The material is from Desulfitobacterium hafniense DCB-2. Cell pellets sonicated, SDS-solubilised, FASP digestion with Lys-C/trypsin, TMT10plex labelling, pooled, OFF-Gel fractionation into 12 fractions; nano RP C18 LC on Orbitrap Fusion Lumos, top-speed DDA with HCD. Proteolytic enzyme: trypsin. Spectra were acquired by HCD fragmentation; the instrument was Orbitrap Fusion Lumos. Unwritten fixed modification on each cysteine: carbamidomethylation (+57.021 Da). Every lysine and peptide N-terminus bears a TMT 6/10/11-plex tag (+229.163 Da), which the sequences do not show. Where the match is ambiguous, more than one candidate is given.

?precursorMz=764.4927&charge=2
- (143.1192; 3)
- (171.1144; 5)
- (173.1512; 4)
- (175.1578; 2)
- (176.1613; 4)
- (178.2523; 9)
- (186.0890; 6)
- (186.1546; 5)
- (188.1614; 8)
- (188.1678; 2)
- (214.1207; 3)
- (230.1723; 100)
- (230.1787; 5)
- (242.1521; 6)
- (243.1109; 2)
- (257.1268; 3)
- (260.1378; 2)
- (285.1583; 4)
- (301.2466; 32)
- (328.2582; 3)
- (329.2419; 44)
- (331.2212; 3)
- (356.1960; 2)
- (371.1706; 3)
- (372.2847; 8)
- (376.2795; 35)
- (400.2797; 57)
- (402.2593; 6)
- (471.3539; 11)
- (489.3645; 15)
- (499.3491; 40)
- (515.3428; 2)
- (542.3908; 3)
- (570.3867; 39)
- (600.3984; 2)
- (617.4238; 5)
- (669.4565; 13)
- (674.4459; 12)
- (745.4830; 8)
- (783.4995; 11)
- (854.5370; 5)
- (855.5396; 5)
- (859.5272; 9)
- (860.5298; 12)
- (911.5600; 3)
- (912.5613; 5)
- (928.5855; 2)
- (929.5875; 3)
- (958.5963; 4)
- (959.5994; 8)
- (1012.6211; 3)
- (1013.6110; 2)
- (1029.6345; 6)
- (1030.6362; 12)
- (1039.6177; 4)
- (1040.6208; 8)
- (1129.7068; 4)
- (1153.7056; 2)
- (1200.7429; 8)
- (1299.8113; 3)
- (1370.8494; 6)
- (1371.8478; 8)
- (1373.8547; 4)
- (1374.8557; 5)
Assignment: VAVAVNAGQIK
Confidence: almost certain
Formula: C63[13C]8H124N16[15N]2O18
Theoretical neutral mass: 1526.9550 Da
Precursor error: +10.4 ppm
Bond coverage: 10 of 10
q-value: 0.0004
Source protein: Enolase 2 (eno2, Q24MW5)
Species: Desulfitobacterium hafniense
Observed mass: 1526.971 Da
Assignments: 143.1192 = int. AV-CO; 171.1144 = int. AV; 186.0890 = int. NA; 214.1207 = int. VN; 230.1723 = cleaved tag; 242.1521 = int. QI; 243.1109 = int. NAG; 257.1268 = int. AGQ; 285.1583 = int. AVN; 301.2466 = a1; 329.2419 = b1; 356.1960 = int. AVNA; 371.1706 = int. NAGQ; 372.2847 = a2; 376.2795 = y1; 400.2797 = b2; 471.3539 = a3; 489.3645 = y2; 499.3491 = b3; 542.3908 = a4; 570.3867 = b4; 600.3984 = y3-NH3; 617.4238 = y3; 669.4565 = b5; 674.4459 = y4; 745.4830 = y5; 783.4995 = b6; 854.5370 = b7; 859.5272 = y6; 911.5600 = b8; 958.5963 = y7; 1029.6345 = y8; 1039.6177 = b9